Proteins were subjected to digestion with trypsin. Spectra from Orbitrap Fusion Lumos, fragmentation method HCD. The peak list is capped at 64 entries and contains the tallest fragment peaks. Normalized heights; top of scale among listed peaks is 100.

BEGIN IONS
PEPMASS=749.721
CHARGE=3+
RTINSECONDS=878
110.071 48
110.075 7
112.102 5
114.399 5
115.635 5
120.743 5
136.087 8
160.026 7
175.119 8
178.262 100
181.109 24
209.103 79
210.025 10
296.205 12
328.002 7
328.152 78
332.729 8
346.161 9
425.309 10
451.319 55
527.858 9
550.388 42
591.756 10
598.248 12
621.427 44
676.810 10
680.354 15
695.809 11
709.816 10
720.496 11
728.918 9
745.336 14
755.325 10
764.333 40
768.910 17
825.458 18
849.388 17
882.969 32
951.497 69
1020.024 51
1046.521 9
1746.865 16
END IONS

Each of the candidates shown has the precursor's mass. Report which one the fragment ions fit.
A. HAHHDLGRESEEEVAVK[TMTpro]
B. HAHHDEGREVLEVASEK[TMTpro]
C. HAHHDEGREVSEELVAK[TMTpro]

Choice A, HAHHDLGRESEEEVAVK[TMTpro]. Compare the matched b and y ions: 14 for A, 8 for B and 9 for C.

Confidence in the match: secure, 99%
Labelled peaks:
110.071 → imm H
181.109 → a2+
209.103 → b2+
328.152 → b3-H2O+
346.161 → b3+
451.319 → y1+
550.388 → y2+
598.248 → b5+
621.427 → y3+
680.354 → y15+++
720.496 → y4+
755.325 → b13-H2O++
764.333 → b13++
768.910 → y11++
825.458 → y12++
849.388 → b15++
882.969 → y13++
951.497 → y14++
1020.024 → y15++